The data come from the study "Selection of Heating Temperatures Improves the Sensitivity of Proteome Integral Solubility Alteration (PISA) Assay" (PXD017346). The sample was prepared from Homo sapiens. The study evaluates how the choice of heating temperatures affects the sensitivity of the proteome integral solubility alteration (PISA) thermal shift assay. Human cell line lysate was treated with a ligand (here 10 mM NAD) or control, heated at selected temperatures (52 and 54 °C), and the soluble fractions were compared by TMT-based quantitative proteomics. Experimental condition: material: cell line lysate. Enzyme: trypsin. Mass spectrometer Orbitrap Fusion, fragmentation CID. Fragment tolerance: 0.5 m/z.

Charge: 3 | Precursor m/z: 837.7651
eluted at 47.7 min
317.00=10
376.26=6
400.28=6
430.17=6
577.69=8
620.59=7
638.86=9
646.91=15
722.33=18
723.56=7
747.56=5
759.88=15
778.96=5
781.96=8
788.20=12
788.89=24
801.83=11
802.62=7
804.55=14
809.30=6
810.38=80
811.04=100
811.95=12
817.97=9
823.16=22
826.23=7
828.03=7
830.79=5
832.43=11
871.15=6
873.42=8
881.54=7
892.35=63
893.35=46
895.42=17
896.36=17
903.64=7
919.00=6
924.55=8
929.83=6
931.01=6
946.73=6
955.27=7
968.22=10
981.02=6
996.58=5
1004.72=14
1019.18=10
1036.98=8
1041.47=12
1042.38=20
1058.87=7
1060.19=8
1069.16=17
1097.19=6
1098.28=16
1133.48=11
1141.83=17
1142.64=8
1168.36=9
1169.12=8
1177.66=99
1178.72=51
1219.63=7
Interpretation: [+229.1629]-SIFSLDTPEQYQEAFQK[+229.1629] with a sodium ion in place of a proton (+21.982 Da); the site is not settled - 0.90
Taxon: Homo sapiens; Neutral mass: 2510.273 Da
Peak labels:
376.26 y1 +K[+229.1629]
722.33 y4 +AFQ
873.42 y5 +E[+21.9819]
646.91 y8++ +QYQ
759.88 y10++ +PE
810.38 y11++ +T
924.55 y13++ +LD
968.22 y14++ +S
1041.47 y15++ +F
1098.28 y16++ +I
430.17 b2 +[+229.1629]-SI
892.35 b6
1219.63 b9 +TPE
895.42 b13++
931.01 b14++ +A
1004.72 b15++ +F
893.35 b6 isotope